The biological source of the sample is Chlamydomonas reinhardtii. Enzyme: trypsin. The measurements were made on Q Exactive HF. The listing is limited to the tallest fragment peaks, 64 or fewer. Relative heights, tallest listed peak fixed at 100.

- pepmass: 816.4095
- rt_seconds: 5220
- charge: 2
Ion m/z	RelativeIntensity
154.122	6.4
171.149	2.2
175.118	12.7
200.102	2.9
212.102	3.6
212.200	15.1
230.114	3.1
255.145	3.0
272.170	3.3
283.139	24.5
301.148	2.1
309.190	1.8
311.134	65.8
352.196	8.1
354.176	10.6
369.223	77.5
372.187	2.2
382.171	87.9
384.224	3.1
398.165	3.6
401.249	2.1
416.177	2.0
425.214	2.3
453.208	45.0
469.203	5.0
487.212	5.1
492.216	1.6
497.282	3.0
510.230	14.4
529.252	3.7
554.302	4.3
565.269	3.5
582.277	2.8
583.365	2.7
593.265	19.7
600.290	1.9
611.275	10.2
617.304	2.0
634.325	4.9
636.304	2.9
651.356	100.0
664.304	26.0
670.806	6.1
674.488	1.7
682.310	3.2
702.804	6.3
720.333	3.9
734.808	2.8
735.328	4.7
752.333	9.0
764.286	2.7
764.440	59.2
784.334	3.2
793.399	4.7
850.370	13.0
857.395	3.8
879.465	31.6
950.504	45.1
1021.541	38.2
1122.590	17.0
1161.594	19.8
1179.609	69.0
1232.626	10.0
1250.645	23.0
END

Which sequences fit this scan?
(pyro)-QAGAAAGTAADLPGQPPR, probability 99%

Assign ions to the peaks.
651.356: y6, 382.171: b5, 369.223: y3, 1179.609: y12, 311.134: b4, 764.440: y7, 950.504: y9, 453.208: b6, 1021.541: y10, 879.465: y8, 664.304: b9-H2O, 283.139: a4, 1250.645: y13, 1161.594: y12-H2O, 593.265: b8-H2O, 1122.590: y11, 510.230: b7, 850.370: b11-H2O, 175.118: y1, 354.176: a5, 611.275: b8, 1232.626: y13-H2O, 352.196: y3-NH3, 634.325: y6-NH3, 554.302: y5, 212.102: a3, 272.170: y2, 682.310: b9, 230.114: int. AGT, 497.282: y4, 255.145: y2-NH3, 200.102: int. AGA, 425.214: a6, 301.148: int. AAGT, 492.216: b7-H2O

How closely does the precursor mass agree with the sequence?
The computed m/z is 816.4104; the error is therefore -1.2 ppm.

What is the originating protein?
UBX domain-containing protein (CHLRE_01g034451v5, A0A2K3E6Y7), residues 60 to 77.

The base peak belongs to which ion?
m/z 651.356 is y6: the last 6 residues (PGQPPR), charge 1+.